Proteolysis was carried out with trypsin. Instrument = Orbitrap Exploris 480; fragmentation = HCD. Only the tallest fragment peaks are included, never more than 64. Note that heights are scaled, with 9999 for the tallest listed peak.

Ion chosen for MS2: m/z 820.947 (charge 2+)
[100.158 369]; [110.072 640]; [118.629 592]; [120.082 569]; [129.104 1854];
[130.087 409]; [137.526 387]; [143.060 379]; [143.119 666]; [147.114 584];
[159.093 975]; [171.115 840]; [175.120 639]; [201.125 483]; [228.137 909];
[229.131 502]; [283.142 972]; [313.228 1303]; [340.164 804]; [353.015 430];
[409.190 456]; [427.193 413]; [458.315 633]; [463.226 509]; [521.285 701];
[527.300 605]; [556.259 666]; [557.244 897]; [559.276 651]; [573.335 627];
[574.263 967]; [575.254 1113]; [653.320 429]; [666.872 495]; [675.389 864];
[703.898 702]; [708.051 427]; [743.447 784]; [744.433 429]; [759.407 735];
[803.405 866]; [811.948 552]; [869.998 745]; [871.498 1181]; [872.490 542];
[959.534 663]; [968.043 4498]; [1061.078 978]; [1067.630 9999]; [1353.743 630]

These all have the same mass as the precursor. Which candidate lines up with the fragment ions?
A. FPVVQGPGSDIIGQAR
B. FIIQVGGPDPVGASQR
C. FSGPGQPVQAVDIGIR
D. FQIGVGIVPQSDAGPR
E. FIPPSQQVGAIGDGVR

Select C (FSGPGQPVQAVDIGIR). Counting the matched b and y ions gives 1 for A, 1 for B, 9 for C, 1 for D and 1 for E.

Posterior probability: 99%
Peak assignments: y(10) 1067.630; y(8) 871.498; int PGQ 283.142; b(6) 574.263; int VQ 228.137; b(6)-NH3 557.244; y(13)++ 675.389; int AV 171.115; int GPGQ 340.164; y(7) 743.447; y(14)++ 703.898; b(6)-H2O 556.259; int AV-CO 143.119; y(1) 175.120; y(4) 458.315; y(5) 573.335; immonium F 120.082; precursor-H2O++ 811.948; y(13)-NH3++ 666.872; b(7)-H2O 653.320